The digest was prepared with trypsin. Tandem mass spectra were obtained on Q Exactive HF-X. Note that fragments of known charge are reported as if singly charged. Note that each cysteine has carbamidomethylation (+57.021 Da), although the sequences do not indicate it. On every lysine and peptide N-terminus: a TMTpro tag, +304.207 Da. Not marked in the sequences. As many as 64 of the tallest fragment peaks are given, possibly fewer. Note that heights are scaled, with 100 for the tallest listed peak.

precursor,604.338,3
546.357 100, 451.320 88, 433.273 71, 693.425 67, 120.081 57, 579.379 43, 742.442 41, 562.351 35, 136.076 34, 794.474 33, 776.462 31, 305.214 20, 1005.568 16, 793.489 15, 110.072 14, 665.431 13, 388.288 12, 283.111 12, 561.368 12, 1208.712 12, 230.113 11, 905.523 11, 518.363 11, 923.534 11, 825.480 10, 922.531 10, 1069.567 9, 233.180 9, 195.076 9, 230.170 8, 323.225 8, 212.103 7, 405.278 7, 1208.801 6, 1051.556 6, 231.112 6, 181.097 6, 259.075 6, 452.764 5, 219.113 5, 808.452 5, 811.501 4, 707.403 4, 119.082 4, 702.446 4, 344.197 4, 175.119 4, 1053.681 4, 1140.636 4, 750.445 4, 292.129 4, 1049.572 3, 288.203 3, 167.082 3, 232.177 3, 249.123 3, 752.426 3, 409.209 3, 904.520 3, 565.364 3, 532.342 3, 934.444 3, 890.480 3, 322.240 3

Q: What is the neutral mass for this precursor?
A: Result 1809.992 Da; calc: (m/z − 1.00728) × 3.

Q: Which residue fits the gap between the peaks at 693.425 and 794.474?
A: The residue matching the gap of 101.049 is threonine (T), residue mass 101.048.

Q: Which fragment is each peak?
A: y1 +K (451.320) | y2 +Q (579.379) | y3 +Y (742.442) | b1 +Q (433.273) | b2 +L (546.357) | b3 +F (693.425) | b4 +T (794.474) | b5 +Q (922.531) | b6 +M(ox) (1069.567) | y2-18 (561.368) | y2-17 (562.351) | y4-64 (825.480) | b4-18 (776.462) | b5-18 (904.520) | b6-64 (1005.568) | b6-18 (1051.556) | a1 (405.278) | a2 (518.363) | a3 (665.431) | int(TQ-18) (212.103) | int(TQ) (230.113) | int(FT-18) (231.112) | int(FT) (249.123) | int(YQ) (292.129) | imm(F) (120.081) | imm(Y) (136.076) | tag ion (305.214) | b5 13C (923.534)

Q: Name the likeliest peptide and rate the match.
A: QLFTQM(ox)YQK
Match probability: 0.99